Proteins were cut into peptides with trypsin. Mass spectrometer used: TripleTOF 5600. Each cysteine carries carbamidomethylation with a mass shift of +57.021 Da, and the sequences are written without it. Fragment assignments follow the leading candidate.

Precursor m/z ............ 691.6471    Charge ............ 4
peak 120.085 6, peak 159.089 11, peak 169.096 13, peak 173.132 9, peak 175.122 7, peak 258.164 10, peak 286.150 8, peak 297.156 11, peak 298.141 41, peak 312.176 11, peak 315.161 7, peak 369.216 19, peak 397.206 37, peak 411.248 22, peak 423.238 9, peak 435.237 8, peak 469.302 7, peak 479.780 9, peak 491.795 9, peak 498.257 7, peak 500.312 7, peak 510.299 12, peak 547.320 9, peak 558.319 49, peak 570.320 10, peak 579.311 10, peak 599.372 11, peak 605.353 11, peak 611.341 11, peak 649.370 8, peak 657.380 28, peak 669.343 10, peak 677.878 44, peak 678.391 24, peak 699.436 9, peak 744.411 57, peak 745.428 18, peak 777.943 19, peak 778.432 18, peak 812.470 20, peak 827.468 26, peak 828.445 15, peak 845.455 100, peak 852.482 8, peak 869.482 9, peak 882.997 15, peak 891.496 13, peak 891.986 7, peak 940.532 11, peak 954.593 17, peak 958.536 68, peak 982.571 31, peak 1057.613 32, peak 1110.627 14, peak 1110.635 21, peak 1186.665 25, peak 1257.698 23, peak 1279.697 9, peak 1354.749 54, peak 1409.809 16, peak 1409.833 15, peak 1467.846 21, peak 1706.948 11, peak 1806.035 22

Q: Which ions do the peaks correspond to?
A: 169.096 int(PA) | 175.122 y1 | 298.141 int(PAE) | 312.176 y2 | 369.216 int(SLPA) | 397.206 int(PAEV) | 411.248 y3 | 423.238 y7²⁺ | 479.780 y8²⁺ | 491.795 b9²⁺ | 547.320 b10-NH3²⁺ | 558.319 y4 | 599.372 b5 | 605.353 b11²⁺ | 611.341 int(PAEVLT) | 657.380 y5 | 677.878 y12²⁺ | 744.411 y6 | 745.428 b14-NH3²⁺ | 777.943 y14²⁺ | 812.470 b7 | 827.468 y15²⁺ | 828.445 y7-NH3 | 845.455 y7 | 852.482 b8-NH3 | 882.997 y16-NH3²⁺ | 891.496 y16²⁺ | 940.532 y8-H2O | 954.593 a9 | 958.536 y8 | 982.571 b9 | 1057.613 y9 | 1110.635 b10 | 1186.665 y10 | 1257.698 y11 | 1279.697 b12-NH3 | 1354.749 y12 | 1409.833 b13 | 1467.846 y13 | 1706.948 b16 | 1806.035 b17

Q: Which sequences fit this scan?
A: KKGVWVNGLQVSLPAEVLTSVFVHR - 0.99

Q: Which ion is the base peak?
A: The signal at m/z 845.455 corresponds to y7, namely the last 7 residues (TSVFVHR), charge 1+.

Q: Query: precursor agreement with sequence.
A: Calc. m/z 691.6472, error -0.1 ppm.

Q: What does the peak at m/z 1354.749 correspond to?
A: m/z 1354.749 corresponds to y12, i.e. the last 12 residues (PAEVLTSVFVHR), charge 1+.

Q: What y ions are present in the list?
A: y1, y2, y3, y4, y5, y6, y7, y8, y9, y10, y11, y12, y13, y14, y15 and y16.